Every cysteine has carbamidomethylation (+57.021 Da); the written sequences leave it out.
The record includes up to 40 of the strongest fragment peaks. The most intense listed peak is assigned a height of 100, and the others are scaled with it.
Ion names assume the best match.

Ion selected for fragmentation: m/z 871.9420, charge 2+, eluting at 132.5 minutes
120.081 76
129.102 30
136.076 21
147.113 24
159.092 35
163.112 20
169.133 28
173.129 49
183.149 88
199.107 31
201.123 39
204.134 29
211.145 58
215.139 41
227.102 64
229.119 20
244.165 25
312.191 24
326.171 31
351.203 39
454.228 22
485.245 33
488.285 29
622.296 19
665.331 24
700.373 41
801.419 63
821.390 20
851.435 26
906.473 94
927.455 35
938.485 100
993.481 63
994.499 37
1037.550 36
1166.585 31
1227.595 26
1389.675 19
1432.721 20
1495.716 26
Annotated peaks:
147.113 → y1 +K
204.134 → y2 +G
351.203 → y3 +F
906.473 → y9
993.481 → y10 +S
1227.595 → y12 +SF
211.145 → b2 +PL
312.191 → b3 +T
129.102 → y1-H2O
183.149 → a2
120.081 → imm F
Call: PLTGFSFSPGNSSLFGK
Assignment confidence: almost certain, 99%
Mods: none
Molecular formula: C81H119N19O24
Precursor mass error: +1.1 ppm
Matched intensity: 36%
Bond coverage: 8 of 16
Protein: Nuclear pore complex protein Nup50 (NUP50, Q9UKX7)
Taxon: Homo sapiens
Measured neutral mass: 1741.869 Da
Peptide ends: one end was not made by the enzyme
Order not shown by the fragments: P1-L2, G4-F5, S6-F7, P9-L14

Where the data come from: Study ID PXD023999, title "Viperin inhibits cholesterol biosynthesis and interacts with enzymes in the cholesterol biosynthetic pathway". The sample was sourced from Homo sapiens. Experimental condition: strain: HEK293T; material: cells; genotype: 3x-FLAG-viperin overexpression; treatment: anti-FLAG pull-down; extract: anti-FLAG immunoprecipitation. Digestion protease: trypsin. Spectra from Orbitrap Fusion, fragmentation method HCD.